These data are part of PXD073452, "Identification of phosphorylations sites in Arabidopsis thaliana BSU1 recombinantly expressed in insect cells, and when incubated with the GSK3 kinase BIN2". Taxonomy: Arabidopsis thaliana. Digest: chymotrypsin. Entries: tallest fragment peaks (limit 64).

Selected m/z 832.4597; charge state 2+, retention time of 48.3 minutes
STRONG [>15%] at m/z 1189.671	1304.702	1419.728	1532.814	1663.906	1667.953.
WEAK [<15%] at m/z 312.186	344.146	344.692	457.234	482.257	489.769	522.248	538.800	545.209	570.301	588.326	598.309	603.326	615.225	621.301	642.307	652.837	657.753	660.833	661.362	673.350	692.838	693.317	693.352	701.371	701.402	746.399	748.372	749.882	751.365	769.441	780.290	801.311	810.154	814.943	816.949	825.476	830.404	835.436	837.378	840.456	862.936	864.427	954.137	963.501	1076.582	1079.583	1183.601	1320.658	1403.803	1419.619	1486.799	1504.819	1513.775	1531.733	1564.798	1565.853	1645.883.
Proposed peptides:
1. VHGGIREDVLLDDLL (99%)
PTMs: none
Error: +6.5 ppm
Explained intensity: 66%
Backbone bonds with an ion: 7 of 14
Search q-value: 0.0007
Precursor neutral mass: 1662.905 Da
Peaks accounted for:
| m/z | ion |
|---|---|
| 344.15 | int(EDV) |
| 457.23 | y4-H2O |
| 482.26 | b9 2+ |
| 538.80 | b10 2+ |
| 588.33 | y5 |
| 701.37 | b13-H2O 2+ |
| 701.40 | y6 |
| 864.43 | b8 |
| 963.50 | b9 |
| 1076.58 | b10 |
| 1189.67 | b11 |
| 1304.70 | b12 |
| 1419.73 | b13 |
| 1504.82 | a14 |
| 1532.81 | b14 |
| 1663.91 | precursor |